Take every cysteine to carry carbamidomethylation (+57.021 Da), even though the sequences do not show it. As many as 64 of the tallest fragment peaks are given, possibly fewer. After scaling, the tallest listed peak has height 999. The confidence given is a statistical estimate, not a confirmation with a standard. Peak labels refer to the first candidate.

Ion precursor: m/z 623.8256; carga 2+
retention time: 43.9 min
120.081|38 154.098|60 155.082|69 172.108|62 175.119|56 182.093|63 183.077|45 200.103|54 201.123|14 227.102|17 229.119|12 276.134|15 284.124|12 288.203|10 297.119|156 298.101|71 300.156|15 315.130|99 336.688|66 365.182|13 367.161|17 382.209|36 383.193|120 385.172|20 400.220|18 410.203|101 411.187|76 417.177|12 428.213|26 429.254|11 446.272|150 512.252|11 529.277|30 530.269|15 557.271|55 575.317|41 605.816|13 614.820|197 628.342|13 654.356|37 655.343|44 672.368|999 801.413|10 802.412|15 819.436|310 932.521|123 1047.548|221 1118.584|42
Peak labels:
- 120.081: imm F
- 172.108: a2+
- 175.119: y1+
- 182.093: b2-H2O+
- 183.077: b2-NH3+
- 200.103: b2+
- 201.123: internal DL-CO
- 227.102: internal PE
- 229.119: internal DL
- 284.124: internal PEG
- 288.203: y2+
- 297.119: b3-H2O+
- 298.101: b3-NH3+
- 300.156: internal ADL
- 315.130: b3+
- 336.688: y6++
- 385.172: internal PEGT
- 400.220: a4+
- 410.203: b4-H2O+
- 411.187: b4-NH3+
- 428.213: b4+
- 446.272: y4+
- 557.271: b5-H2O+
- 575.317: y5+
- 614.820: precursor-H2O++
- 654.356: y6-H2O+
- 655.343: y6-NH3+
- 672.368: y6+
- 802.412: y7-NH3+
- 819.436: y7+
- 932.521: y8+
- 1047.548: y9+
- 1118.584: y10+
First choice: QADLFPEGTIR
Probability correct: 99%
Molecular formula: C55H87N15O18 | Calculated mass: 1245.6354 Da | Error: +1.0 ppm | Species: Homo sapiens | Precursor neutral mass: 1245.637 Da | Order not fixed by the main ion series: G8-T9

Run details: The origin of the sample is Homo sapiens. Ion dissociation was performed by HCD.